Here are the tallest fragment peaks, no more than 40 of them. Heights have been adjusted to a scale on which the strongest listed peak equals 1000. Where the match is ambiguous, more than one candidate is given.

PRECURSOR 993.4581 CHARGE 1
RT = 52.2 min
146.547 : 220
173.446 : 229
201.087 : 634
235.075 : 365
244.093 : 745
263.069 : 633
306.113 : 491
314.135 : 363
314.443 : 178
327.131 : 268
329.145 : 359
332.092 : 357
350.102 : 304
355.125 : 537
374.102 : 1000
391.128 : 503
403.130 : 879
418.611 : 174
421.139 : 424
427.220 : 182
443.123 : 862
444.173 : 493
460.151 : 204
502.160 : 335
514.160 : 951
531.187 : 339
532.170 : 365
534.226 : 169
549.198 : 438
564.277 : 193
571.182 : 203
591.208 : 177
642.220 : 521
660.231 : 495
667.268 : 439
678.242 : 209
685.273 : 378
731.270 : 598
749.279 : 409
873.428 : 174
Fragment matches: 201.087 b2 +AE | 329.145 b3 +Q | 444.173 b4 +D | 591.208 b5 +M[Oxidation] | 678.242 b6 +S | 749.279 b7 +A | 660.231 b6-H2O | 731.270 b7-H2O | 306.113 internal M[Oxidation]SA | 332.092 internal DM[Oxidation]S-H2O | 350.102 internal DM[Oxidation]S | 391.128 internal QDM[Oxidation] | 421.139 internal DM[Oxidation]SA
Best match: AEQDM[Oxidation]SALI
Probability: 99%
PTMs: oxidation on M5
Molecular formula: C40H68N10O17S
Theoretical neutral mass: 992.4485 Da
Explained intensity: 32%
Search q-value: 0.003
Source protein: S-adenosylhomocysteine hydrolase-like protein 1 (AHCYL1, O43865)
Taxon: Homo sapiens
Measured neutral mass: 992.451 Da
Residues whose order the peaks leave open: A1-E2

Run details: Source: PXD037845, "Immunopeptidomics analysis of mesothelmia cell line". The origin of the sample is Homo sapiens. Enzyme: none (no digestion step). Instrument of acquisition: Orbitrap Fusion.